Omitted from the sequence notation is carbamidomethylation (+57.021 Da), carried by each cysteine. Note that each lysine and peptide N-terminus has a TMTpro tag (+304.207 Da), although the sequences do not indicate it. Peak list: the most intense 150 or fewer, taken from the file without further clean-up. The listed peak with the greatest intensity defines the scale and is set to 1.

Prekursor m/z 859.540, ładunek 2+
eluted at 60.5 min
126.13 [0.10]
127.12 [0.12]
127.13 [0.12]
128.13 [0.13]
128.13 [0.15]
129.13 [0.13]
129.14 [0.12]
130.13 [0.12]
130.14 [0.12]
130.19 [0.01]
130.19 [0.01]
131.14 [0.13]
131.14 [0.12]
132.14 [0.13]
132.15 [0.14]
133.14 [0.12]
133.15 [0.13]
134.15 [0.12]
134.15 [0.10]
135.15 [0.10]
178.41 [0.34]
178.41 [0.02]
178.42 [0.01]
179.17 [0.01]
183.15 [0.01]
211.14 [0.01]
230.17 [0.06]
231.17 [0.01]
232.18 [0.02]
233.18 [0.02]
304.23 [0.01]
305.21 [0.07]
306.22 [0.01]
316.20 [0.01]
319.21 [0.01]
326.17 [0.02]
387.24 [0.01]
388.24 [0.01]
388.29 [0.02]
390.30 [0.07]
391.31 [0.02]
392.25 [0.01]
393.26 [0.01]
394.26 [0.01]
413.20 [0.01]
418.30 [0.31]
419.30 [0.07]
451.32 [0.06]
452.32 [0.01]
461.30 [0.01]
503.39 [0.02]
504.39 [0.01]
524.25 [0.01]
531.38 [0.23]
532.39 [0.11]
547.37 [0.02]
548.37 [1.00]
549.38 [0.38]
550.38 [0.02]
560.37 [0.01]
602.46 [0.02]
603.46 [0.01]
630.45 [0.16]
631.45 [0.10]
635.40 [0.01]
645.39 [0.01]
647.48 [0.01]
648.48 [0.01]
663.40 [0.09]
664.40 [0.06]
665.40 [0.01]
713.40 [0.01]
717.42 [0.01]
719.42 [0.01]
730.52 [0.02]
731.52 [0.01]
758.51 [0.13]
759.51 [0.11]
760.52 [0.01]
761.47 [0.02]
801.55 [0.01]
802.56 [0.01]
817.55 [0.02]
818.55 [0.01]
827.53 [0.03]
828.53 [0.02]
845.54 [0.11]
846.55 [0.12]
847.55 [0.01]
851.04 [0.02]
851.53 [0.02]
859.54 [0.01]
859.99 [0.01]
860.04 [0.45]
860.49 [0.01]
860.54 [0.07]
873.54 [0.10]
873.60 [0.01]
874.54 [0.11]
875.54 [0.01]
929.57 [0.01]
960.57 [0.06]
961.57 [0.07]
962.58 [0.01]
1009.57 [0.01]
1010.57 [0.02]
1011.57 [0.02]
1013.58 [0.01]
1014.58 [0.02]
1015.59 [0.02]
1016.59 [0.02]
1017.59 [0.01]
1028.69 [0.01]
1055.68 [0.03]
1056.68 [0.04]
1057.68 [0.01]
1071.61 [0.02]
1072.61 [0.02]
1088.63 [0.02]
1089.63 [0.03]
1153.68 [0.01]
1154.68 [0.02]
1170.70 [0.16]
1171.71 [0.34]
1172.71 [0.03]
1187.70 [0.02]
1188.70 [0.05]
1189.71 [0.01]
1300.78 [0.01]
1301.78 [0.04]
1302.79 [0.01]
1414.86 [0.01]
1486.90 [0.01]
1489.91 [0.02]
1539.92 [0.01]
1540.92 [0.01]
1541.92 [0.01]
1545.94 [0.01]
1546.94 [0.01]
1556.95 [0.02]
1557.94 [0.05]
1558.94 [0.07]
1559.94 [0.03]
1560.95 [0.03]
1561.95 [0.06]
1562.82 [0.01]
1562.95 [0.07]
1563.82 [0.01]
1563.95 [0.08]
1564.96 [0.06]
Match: LIVQSPIDPK
Assignment confidence: secure
Calculated mass: 1717.0635 Da; Intensity explained: 69%; From protein: Thioredoxin-like protein 4B (TXNL4B, Q9NX01); Species: Homo sapiens; Neutral mass: 1717.065 Da; Residues the ladder does not order: P6-I7
Ions assigned: 126.13 -> reporter; 127.12 -> reporter; 127.13 -> reporter; 128.13 -> reporter; 128.13 -> reporter; 129.13 -> reporter; 129.14 -> reporter; 130.13 -> reporter; 130.14 -> reporter; 131.14 -> reporter; 131.14 -> reporter; 132.14 -> reporter; 132.15 -> reporter; 133.14 -> reporter; 133.15 -> reporter; 134.15 -> reporter; 134.15 -> reporter; 135.15 -> reporter; 183.15 -> int(PI-CO); 211.14 -> int(PI); 305.21 -> tag ion; 306.22 -> tag ion+i; 326.17 -> int(PID); 390.30 -> a1; 391.31 -> a1+i; 413.20 -> int(SPID); 418.30 -> b1; 419.30 -> b1+i; 451.32 -> y1; 452.32 -> y1+i; 503.39 -> a2; 504.39 -> a2+i; 531.38 -> b2; 532.39 -> b2+i; 548.37 -> y2; 549.38 -> y2+i; 550.38 -> y2+2i; 602.46 -> a3; 603.46 -> a3+i; 630.45 -> b3; 631.45 -> b3+i; 645.39 -> y3-H2O; 663.40 -> y3; 664.40 -> y3+i; 665.40 -> y3+2i; 730.52 -> a4; 731.52 -> a4+i; 758.51 -> b4; 759.51 -> b4+i; 760.52 -> b4+2i; 817.55 -> a5; 818.55 -> a5+i; 827.53 -> b5-H2O; 828.53 -> b5-H2O+i; 845.54 -> b5; 846.55 -> b5+i; 847.55 -> b5+2i; 859.54 -> parent(2+); 873.54 -> y5; 960.57 -> y6; 1055.68 -> b7; 1056.68 -> b7+i; 1057.68 -> b7+2i; 1071.61 -> y7-NH3; 1072.61 -> y7-NH3+i; 1088.63 -> y7; 1153.68 -> b8-NH3; 1170.70 -> b8; 1187.70 -> y8; 1300.78 -> y9

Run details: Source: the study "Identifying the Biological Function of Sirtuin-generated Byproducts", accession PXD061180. Species: Homo sapiens. The sample: strain: HCT116; material: cell lysate; extract: soluble fraction after 48-58 °C heat gradient; multiplexed treatments: water control, O-acetyl-ADP-ribose, ADP-ribose, nicotinamide, NAD, AMP (1 mM each). The protease used was trypsin. Acquisition: HCD on Orbitrap Fusion Lumos.